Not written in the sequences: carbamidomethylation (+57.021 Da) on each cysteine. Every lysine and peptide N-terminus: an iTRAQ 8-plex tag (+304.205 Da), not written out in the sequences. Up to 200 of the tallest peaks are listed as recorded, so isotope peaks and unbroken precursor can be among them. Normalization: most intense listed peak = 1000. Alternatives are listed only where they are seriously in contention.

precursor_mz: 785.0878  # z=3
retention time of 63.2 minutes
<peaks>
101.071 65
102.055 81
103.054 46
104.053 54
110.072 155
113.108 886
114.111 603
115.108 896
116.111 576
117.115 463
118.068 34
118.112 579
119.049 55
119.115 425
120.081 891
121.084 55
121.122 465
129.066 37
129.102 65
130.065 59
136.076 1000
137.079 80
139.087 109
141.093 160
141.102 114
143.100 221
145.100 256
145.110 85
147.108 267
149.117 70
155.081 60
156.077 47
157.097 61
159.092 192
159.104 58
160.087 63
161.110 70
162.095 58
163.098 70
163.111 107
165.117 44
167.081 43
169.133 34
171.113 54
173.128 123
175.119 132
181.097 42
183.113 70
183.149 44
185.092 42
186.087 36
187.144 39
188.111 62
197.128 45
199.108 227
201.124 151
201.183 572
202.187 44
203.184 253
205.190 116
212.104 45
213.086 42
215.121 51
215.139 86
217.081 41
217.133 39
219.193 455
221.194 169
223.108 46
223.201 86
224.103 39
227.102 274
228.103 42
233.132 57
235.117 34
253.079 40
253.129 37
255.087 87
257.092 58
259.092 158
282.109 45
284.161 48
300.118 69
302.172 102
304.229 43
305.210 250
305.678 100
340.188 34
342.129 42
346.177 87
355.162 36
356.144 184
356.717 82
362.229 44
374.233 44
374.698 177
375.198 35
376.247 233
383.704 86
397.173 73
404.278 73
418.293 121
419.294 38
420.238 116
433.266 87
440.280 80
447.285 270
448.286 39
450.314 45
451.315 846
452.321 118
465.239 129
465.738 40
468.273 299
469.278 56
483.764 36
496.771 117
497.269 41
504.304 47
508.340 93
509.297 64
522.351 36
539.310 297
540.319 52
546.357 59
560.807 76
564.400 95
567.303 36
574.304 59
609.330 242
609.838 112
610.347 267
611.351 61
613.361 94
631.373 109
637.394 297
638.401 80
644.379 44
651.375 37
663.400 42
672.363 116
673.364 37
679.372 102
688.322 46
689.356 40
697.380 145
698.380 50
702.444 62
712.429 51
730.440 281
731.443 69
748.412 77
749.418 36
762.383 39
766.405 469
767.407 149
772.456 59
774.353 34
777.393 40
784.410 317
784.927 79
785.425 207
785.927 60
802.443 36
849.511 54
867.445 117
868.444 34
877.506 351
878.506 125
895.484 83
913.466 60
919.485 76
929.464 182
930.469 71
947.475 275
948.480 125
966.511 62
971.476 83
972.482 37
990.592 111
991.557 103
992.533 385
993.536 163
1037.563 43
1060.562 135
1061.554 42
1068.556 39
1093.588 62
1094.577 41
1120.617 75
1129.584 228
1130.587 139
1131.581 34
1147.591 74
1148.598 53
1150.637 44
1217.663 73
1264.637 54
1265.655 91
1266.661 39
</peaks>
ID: YAASSYLSLTPEQ[+0.9840]WK
Probability correct: 98%
Modified residues: deamidation on Q13
Molecular formula: C95[13C]14H165N23[15N]2O32
Theoretical neutral mass: 2352.2463 Da
Precursor mass error: -2.0 ppm
Explained intensity: 47%
Observed mass: 2352.242 Da
Residues whose order the peaks leave open: S5-Y6, E12-Q13
Identified fragments:
451.315 y1
637.394 y2
895.484 y4
992.533 y5
496.771 y5(2+)
1093.588 y6
468.273 b1
539.310 b2
610.347 b3
697.380 b4
947.475 b6
1060.562 b7
1147.591 b8
679.372 b4-18
766.405 b5-18
929.464 b6-18
1129.584 b8-18
440.280 a1
919.485 a6
284.161 internal-SLT-18
302.172 internal-SLT
356.144 internal-PEQ[+0.9840]
102.055 Imm-E
136.076 Imm-Y
159.092 Imm-W
305.210 whole tag
113.108 reporter ion
114.111 reporter ion
115.108 reporter ion
116.111 reporter ion
117.115 reporter ion
118.112 reporter ion
119.115 reporter ion
121.122 reporter ion
137.079 Imm-Y iso1
452.321 y1 iso1
469.278 b1 iso1
497.269 y5(2+) iso1
540.319 b2 iso1
611.351 b3 iso1
638.401 y2 iso1
698.380 b4 iso1
767.407 b5-18 iso1
930.469 b6-18 iso1
948.480 b6 iso1
993.536 y5 iso1
1130.587 b8-18 iso1
1131.581 b8-18 iso2
1148.598 b8 iso1

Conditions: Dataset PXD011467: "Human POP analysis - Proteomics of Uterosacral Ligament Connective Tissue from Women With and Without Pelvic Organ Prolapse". The specimen is from Homo sapiens. Experimental condition: material: uterosacral ligament connective tissue. Digestion of the proteins employed trypsin. The data come from Q Exactive.